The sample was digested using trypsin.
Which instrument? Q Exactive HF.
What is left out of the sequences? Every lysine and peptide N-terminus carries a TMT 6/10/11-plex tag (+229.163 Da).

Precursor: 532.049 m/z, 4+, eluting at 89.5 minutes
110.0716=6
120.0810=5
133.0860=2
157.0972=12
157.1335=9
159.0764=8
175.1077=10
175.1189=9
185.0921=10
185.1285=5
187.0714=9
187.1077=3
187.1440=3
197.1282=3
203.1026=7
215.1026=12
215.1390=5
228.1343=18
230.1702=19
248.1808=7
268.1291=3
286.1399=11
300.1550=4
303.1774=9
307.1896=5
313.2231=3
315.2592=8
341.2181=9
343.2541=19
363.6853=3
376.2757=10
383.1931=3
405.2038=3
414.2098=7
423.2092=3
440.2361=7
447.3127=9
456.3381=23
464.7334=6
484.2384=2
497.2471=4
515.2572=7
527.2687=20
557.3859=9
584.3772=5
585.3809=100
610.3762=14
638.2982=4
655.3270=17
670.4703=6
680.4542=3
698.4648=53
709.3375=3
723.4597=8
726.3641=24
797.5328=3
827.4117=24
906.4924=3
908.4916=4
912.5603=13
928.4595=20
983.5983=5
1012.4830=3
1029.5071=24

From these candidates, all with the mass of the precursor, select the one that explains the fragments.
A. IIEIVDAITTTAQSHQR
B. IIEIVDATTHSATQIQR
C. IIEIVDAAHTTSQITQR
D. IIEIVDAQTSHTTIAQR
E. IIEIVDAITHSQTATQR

Answer: A
Matches (b and y ions) = 20 for A, 10 for B, 10 for C, 10 for D and 14 for E.

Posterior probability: 99%
Peak assignments: [(110.07, "imm H"), (157.13, "int. AI-CO"), (159.08, "int. DA-CO"), (175.11, "int. TT-CO"), (175.12, "y1"), (185.09, "int. TT-H2O"), (185.13, "int. AI"), (187.07, "int. DA"), (187.11, "int. VD-CO"), (187.14, "int. IT-CO"), (197.13, "int. IT-H2O"), (203.10, "int. TT"), (215.10, "int. VD"), (215.14, "int. IT"), (230.17, "cleaved tag"), (286.14, "int. VDA"), (300.16, "int. DAI"), (303.18, "y2"), (315.26, "a1"), (343.25, "b1"), (363.69, "y6++"), (414.21, "y7++"), (423.21, "y3-NH3"), (440.24, "y3"), (456.34, "b2"), (464.73, "y8++"), (515.26, "y9++"), (527.27, "y4"), (557.39, "a3"), (585.38, "b3"), (638.30, "y5-NH3"), (655.33, "y5"), (670.47, "a4"), (680.45, "b4-H2O"), (698.46, "b4"), (709.34, "y6-NH3"), (726.36, "y6"), (797.53, "b5"), (827.41, "y7"), (912.56, "b6"), (928.46, "y8"), (983.60, "b7"), (1012.48, "y9-NH3"), (1029.51, "y9")]